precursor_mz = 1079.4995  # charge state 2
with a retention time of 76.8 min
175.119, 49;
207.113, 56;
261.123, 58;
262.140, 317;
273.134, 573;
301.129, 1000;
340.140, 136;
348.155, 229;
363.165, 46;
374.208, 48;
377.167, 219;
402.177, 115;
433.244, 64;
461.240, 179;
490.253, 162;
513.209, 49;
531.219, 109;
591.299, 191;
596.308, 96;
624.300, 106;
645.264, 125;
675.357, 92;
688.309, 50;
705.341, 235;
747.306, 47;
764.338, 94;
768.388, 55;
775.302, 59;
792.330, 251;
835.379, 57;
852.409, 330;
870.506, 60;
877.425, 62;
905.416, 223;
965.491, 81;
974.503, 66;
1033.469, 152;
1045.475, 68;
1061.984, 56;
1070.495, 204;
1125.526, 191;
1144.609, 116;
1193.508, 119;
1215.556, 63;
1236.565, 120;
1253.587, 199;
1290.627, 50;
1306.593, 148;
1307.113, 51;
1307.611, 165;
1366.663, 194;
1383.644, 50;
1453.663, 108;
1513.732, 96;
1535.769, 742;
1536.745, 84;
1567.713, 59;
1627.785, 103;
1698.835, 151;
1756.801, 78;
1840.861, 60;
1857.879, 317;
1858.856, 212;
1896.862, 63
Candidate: HYTENFIQC[Carbamidomethyl]IFNTLDDK (0.99)
PTMs: carbamidomethylation on C9; Molecular formula: C96H140N24O31S; Mass error: +0.3 ppm; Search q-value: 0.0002; Protein's organism: Psylliodes chrysocephalus; Observed mass: 2156.984 Da
Assignments: 262.140 [y2+], 377.167 [y3+], 490.253 [y4+], 591.299 [y5+], 705.341 [y6+], 852.409 [y7+], 965.491 [y8+], 1125.526 [y9+], 1253.587 [y10+], 1366.663 [y11+], 1513.732 [y12+], 1627.785 [y13+], 1756.801 [y14+], 1857.879 [y15+], 301.129 [b2+], 402.177 [b3+], 531.219 [b4+], 645.264 [b5+], 792.330 [b6+], 905.416 [b7+], 1033.469 [b8+], 1193.508 [b9+], 1306.593 [b10+], 1453.663 [b11+], 1567.713 [b12+], 1896.862 [b15+], 688.309 [y6-NH3+], 835.379 [y7-NH3+], 1236.565 [y10-NH3+], 1840.861 [y15-NH3+], 513.209 [b4-H2O+], 775.302 [b6-NH3+], 273.134 [a2+], 764.338 [a6+], 877.425 [a7+], 1070.495 [prec-H2O++], 363.165 [int FNT]

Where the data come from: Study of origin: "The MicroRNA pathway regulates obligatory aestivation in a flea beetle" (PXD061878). organism=Psylliodes chrysocephalus. The study asks whether the microRNA pathway regulates obligatory summer dormancy (aestivation) in the cabbage stem flea beetle. Female adults fed dsRNA against Dicer-1 and Drosha, or control dsRNA against GFP, were sampled before aestivation (5 days) and during aestivation (15 days), with controls also at 30 days. Whole-body proteomes were compared by label-free quantification. Sample details: material: whole body, adult females (pool of 4). Peptides were produced with trypsin as the protease. Measured on Q Exactive (HCD).